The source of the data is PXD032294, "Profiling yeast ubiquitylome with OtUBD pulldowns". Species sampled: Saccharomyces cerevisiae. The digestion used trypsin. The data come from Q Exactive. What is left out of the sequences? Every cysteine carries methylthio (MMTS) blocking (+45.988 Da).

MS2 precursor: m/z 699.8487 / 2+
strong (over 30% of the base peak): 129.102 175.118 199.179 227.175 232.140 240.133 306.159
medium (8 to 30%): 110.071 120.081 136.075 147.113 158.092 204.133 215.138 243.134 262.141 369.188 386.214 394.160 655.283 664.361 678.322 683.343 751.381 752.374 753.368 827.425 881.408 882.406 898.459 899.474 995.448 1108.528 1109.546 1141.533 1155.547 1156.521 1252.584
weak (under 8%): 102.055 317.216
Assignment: EKNEAYFAELGK
Estimated probability: 99%
PTMs: none; Calculated monoisotopic mass: 1397.6827 Da; Error: +0.1 ppm; Matched intensity: 39%; Cleavages seen: 8 of 11; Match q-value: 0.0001; Protein match: ADP-ribosylation factor GTPase-activating protein GCS1 (GCS1, P35197); Location: 183-194; Taxon: Saccharomyces cerevisiae; Neutral mass: 1397.683 Da; Order taken from the database: E1-K2, N3-E4, A8-E9
Interpreted peaks: a1 = 102.055, Imm-F = 120.081, y1-H2O = 129.102, Imm-Y = 136.075, y1 = 147.113, y2 = 204.133, b2-H2O = 240.133, y3 = 317.216, y6 = 664.361, y7 = 827.425, b7 = 882.406, y8 = 898.459, y10 = 1141.533, b11 = 1252.584